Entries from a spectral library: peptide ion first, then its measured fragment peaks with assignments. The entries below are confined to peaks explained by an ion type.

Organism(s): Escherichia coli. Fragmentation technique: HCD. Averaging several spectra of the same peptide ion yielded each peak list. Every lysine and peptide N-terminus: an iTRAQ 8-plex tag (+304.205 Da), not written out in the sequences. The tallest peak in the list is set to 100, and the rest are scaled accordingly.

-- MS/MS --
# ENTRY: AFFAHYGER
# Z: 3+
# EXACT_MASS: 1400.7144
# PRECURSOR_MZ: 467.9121
[102.06 11] "imm(E)"
[110.07 100] "imm(H)"
[136.08 17] "imm(Y)"
[158.09 7] "y1-NH3"
[175.12 33] "y1"
[305.21 16] "intact tag"
[331.16 5] "y5++"
[344.16 2] "y3-NH3"
[348.25 1] "a1"
[356.18 1] "int. FAH"
[361.19 8] "y3"
[376.25 30] "b1"
[495.33 7] "a2"
[521.28 10] "b6++"
[523.32 17] "b2"
[524.25 21] "y4"
[642.39 5] "a3"
[661.31 6] "y5"
[670.39 7] "b3"
[732.34 6] "y6"
[741.43 6] "b4"
Confidence: 0.99

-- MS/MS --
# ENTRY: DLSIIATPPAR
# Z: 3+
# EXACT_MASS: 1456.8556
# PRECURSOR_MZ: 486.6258
[141.10 16] "int. PA-CO"
[145.10 21] "int. AT-CO"
[155.08 5] "int. AT-H2O"
[157.13 12] "int. IA-CO"
[158.09 16] "y1-NH3"
[169.10 7] "int. PA"
[171.11 10] "int. TP-CO"
[173.09 7] "int. AT"
[173.13 5] "int. LS-CO"
[175.12 58] "y1"
[181.10 9] "int. TP-H2O"
[183.11 6] "int. LS-H2O"
[185.13 14] "int. IA"
[199.11 6] "int. TP"
[201.12 10] "int. LS"
[220.64 19] "y4++"
[297.67 3] "y6-H2O++"
[305.21 23] "intact tag"
[326.18 17] "y3-NH3"
[343.21 35] "y3"
[420.24 90] "b1"
[422.26 8] "y4-H2O"
[423.24 34] "y4-NH3"
[440.27 99] "y4"
[533.32 36] "b2"
[541.31 44] "y5"
[592.36 14] "a3"
[594.34 24] "y6-H2O"
[602.35 100] "b3-H2O"
[612.35 68] "y6"
[620.36 97] "b3"
[705.44 11] "a4"
[707.43 8] "y7-H2O"
[715.43 24] "b4-H2O"
[725.44 29] "y7"
[733.44 47] "b4"
[846.52 5] "b5"
Confidence: 0.99

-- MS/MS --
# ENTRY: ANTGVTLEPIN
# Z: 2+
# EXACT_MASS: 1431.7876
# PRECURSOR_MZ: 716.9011
[102.06 23] "imm(E)"
[133.06 54] "y1"
[229.12 14] "y2-NH3"
[246.15 35] "y2"
[305.21 68] "intact tag"
[326.17 14] "y3-NH3"
[343.20 100] "y3"
[376.25 55] "b1"
[490.29 33] "b2"
[591.34 24] "b3"
[648.37 53] "b4"
[719.44 26] "a5"
[747.43 68] "b5"
[830.47 55] "b6-H2O"
[848.48 61] "b6"
[933.57 10] "a7"
[943.56 16] "b7-H2O"
[961.57 28] "b7"
[1062.61 11] "a8"
[1090.61 69] "b8"
Confidence: 0.99

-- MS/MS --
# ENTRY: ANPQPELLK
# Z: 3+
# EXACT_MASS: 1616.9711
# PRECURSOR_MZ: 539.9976
[101.07 10] "imm(Q)"
[102.06 3] "imm(E)"
[305.21 21] "intact tag"
[340.19 11] "int. PEL"
[376.25 40] "b1"
[451.32 80] "y1"
[462.30 9] "a2"
[490.29 100] "b2"
[564.41 39] "y2"
[587.35 5] "b3"
[677.49 13] "y3"
[687.41 5] "a4"
[698.38 2] "b4-NH3"
[715.41 18] "b4"
[806.53 3] "y4"
[903.59 21] "y5"
[924.47 2] "b6-NH3"
[941.51 3] "b6"
Confidence: 0.99

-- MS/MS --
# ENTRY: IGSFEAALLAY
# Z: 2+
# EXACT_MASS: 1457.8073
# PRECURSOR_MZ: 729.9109
[102.06 15] "imm(E)"
[136.08 19] "imm(Y)"
[157.13 15] "int. AL-CO"
[173.09 2] "int. EA-CO"
[182.08 36] "y1"
[185.13 14] "int. AL"
[199.18 7] "int. LL-CO"
[201.09 3] "int. EA"
[227.18 6] "int. LL"
[253.12 18] "y2"
[277.12 8] "int. FE"
[298.22 2] "int. ALL"
[305.21 12] "intact tag"
[348.16 3] "int. FEA"
[390.30 4] "a1"
[418.30 42] "b1"
[421.18 4] "int. GSFE"
[475.32 8] "b2"
[544.34 7] "b3-H2O"
[562.35 17] "b3"
[681.43 3] "a4"
[691.41 4] "b4-H2O"
[709.42 19] "b4"
[810.47 2] "a5"
[838.47 46] "b5"
[881.51 3] "a6"
[909.50 53] "b6"
[952.55 5] "a7"
[962.54 3] "b7-H2O"
[980.54 100] "b7"
[1065.63 3] "a8"
[1075.62 3] "b8-H2O"
[1093.63 26] "b8"
Confidence: 0.99